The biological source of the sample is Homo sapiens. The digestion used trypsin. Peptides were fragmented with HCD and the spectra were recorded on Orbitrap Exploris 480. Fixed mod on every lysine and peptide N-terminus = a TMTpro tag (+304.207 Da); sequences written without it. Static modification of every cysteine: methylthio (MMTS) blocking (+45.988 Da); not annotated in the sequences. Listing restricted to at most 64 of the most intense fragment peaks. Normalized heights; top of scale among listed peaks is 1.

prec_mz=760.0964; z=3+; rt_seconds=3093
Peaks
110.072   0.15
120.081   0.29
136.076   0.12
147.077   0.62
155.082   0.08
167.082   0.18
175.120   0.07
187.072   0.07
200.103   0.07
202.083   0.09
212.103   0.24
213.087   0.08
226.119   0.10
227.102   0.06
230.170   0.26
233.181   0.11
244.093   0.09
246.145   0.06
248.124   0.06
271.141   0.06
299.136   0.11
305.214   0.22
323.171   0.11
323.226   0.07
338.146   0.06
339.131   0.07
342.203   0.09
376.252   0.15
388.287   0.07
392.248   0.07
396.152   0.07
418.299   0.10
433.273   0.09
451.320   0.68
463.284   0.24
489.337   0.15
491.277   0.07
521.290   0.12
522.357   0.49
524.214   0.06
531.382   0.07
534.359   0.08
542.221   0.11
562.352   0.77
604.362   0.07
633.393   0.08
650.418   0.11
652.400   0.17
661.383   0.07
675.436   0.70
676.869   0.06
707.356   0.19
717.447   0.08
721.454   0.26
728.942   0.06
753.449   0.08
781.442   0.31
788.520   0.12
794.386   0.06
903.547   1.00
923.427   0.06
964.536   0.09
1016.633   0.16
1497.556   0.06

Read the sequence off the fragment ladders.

For the precursor at m/z 760.0964 in charge state 3+, the neutral mass is 2277.267 Da.

y ions in order from the C-terminus, measured from water plus a proton (19.018):
y1 451.320: +432.302 = K(+304.21)
y2 522.357: +71.037 = A
y3 650.418: +128.061 = Q
y4 721.454: +71.036 = A
y? 964.536: +243.082 = tentatively D + Q, or E + N, or G + W, order unknown
Last y ion to whole peptide (MH+): 1313.74 = a gap, not read here

b ladder from the N-terminus, baseline proton = 1.007:
b1 392.248: +391.241 = S with the terminal +304.21
b2 463.284: +71.036 = A
b3 562.352: +99.068 = V
b4 675.436: +113.084 = L/I
b5 788.520: +113.084 = L/I
b6 903.547: +115.027 = D
b7 1016.633: +113.086 = L/I

The complement of y 964.536 lies 298.11 from b 1016.633: a gap, not read here

Sequence with mass gaps: SAVLLDL<gap 298.11><gap 243.082>AQAK. Each L may be isoleucine.

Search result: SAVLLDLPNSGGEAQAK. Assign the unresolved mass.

298.11: PNS, 298.128 by calculation
243.082: GGE, 243.086 by calculation
Total: 2277.283 Da calculated, 2277.267 Da from the precursor.

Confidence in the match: secure, 99%
Assignments:
903.547 → b6+
562.352 → b3+
675.436 → b4+
451.320 → y1+
522.357 → y2+
721.454 → y4+
212.103 → int. PN
463.284 → b2+
305.214 → cleaved tag
1016.633 → b7+
788.520 → b5+
650.418 → y3+
542.221 → int. PNSGGE
299.136 → int. PNS
244.093 → int. GGE
202.083 → int. NS
342.203 → int. LLD
964.536 → y7+
534.359 → a3+
633.393 → y3-NH3+
187.072 → int. GE
392.248 → b1+
200.103 → int. AQ
271.141 → int. AQA